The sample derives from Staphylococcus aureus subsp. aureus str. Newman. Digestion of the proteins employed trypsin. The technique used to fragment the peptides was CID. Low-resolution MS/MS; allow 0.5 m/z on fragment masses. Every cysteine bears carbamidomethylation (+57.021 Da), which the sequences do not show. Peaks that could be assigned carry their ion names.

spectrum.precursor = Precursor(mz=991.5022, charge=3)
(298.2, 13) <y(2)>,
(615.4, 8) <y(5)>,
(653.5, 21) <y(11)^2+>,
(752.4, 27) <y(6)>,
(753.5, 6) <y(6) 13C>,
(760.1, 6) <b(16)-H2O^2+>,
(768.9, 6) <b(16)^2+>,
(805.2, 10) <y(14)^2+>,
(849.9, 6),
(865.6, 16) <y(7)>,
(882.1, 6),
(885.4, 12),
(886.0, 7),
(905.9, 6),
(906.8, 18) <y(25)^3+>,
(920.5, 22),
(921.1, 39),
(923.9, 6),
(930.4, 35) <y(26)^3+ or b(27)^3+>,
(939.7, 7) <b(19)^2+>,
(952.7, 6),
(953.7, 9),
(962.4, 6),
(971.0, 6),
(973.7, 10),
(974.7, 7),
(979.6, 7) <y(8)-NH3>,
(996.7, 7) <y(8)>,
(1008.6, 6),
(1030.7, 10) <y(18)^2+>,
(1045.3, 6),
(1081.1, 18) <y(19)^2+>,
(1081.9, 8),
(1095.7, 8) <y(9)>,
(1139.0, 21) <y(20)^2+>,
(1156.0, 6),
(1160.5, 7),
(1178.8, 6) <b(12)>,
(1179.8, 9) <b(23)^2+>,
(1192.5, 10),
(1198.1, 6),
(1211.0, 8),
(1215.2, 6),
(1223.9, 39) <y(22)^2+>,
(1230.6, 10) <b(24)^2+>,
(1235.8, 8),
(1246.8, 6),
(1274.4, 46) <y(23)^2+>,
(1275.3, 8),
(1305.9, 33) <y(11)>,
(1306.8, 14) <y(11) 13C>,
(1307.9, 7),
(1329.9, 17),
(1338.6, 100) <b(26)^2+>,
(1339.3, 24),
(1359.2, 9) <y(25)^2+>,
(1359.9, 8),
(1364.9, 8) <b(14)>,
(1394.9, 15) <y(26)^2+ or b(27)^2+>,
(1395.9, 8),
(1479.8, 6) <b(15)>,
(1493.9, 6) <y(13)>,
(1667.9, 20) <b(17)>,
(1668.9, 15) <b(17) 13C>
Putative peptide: ALAGLTGLDTHQADDGMPLVMLHTTDLR(+10.01)
Posterior probability: 99%
Molecular formula: C120[13C]6H208N32[15N]4O42S2
Matched intensity: 66%
Bonds covered: 18 of 27
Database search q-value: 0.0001
Source protein: ribonucleoside-diphosphate reductase (nrdF, A0A0H3K6R4)
Species: Staphylococcus aureus
Observed mass: 2971.485 Da
Residues the ladder does not order: A1-A3, G4-L5, G7-L8, H11-Q12, A13-D14, P18-L19, T25-D26, L27-R28